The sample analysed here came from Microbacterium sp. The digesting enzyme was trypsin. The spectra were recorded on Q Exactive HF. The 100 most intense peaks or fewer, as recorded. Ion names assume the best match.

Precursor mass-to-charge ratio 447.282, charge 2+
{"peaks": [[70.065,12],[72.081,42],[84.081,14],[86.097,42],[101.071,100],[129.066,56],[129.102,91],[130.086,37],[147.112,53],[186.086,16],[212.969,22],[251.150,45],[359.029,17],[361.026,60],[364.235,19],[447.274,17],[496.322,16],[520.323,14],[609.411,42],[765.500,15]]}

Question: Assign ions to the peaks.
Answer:
ion	m/z
y1 +K	147.112
y4 +HIV	496.322
y5 +L	609.411
y7 +GV	765.500
b2 +GA	129.066
b3 +G	186.086
y1-H2O	129.102
y1-NH3	130.086
a2	101.071
internal LH	251.150
internal LHI	364.235
immonium V	72.081
immonium K-NH3	84.081
immonium L/I	86.097

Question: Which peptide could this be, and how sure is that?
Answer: GAGVLHIVK - 99%

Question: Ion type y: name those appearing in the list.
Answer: y1, y4, y5 and y7.

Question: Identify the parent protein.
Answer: Dihydroxyacetone kinase (RSA3_10845, A0A147F6L5, Microbacterium testaceum), residues 96 to 104; the same sequence is also encoded elsewhere (other genes: 4).

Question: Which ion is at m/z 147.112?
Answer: m/z 147.112 represents y1, namely the last residue (K), charge 1+.